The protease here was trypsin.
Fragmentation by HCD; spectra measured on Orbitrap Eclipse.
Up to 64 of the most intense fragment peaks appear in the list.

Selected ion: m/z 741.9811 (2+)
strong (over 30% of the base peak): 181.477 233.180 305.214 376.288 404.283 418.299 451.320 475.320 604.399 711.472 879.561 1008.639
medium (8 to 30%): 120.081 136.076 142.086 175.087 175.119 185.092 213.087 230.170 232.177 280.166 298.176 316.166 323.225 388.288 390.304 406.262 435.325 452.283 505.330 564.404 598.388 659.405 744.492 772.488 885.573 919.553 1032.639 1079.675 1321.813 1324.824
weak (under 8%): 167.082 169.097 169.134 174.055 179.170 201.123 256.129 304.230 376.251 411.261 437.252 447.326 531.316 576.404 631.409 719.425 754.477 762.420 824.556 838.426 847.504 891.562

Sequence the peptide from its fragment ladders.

The precursor ion at m/z 741.9811 carries charge 2+, so its neutral mass is 1481.948 Da.

The y series goes from the C-terminus, and its starting value is water plus a proton (19.018):
y1 451.320: +432.302 = K(+304.21)
y2 598.388: +147.068 = F
y3 711.472: +113.084 = L/I
y4 824.556: +113.084 = L/I
y6 1008.639: +184.083 = a gap (could be P + S, in either order)
y7 1079.675: +71.036 = A
Step from the final y ion to the whole peptide (MH+): 403.28 = V with the terminal +304.21

From a start of one proton (1.007), the b ions read from the N-terminal end:
b1 404.283: +403.276 = V with the terminal +304.21
b2 475.320: +71.037 = A
b4 659.405: +184.085 = a gap (could be P + S, in either order)
b5 772.488: +113.083 = L/I
b6 885.573: +113.085 = L/I
b7 1032.639: +147.066 = F
The gap from the last b ion to the whole peptide (MH+, less water) is 432.31, which corresponds to K(+304.21)

Partial sequence: (+304.21)-VA(184.085 Da)LLFK(+304.21). Leu and Ile weigh the same, so both are written L.

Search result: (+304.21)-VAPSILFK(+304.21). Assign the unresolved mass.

PS weighs 184.085, for the gap of 184.085.
Calculated mass 1481.947 Da; observed 1481.948 Da.

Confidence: confident
Peak identities: 120.08 = imm. F; 167.08 = internal-PS-H2O; 169.10 = internal-AP; 185.09 = internal-PS; 201.12 = internal-SI; 256.13 = internal-APS; 280.17 = internal-PSI-H2O; 298.18 = internal-PSI; 305.21 = cleaved tag; 376.29 = a_1; 404.28 = b_1; 411.26 = internal-PSIL; 447.33 = a_2; 451.32 = y_1; 475.32 = b_2; 598.39 = y_2; 631.41 = a_4; 659.41 = b_4; 711.47 = y_3; 744.49 = a_5; 754.48 = b_5-H2O; 772.49 = b_5; 824.56 = y_4; 885.57 = b_6; 1008.64 = y_6; 1032.64 = b_7; 1079.68 = y_7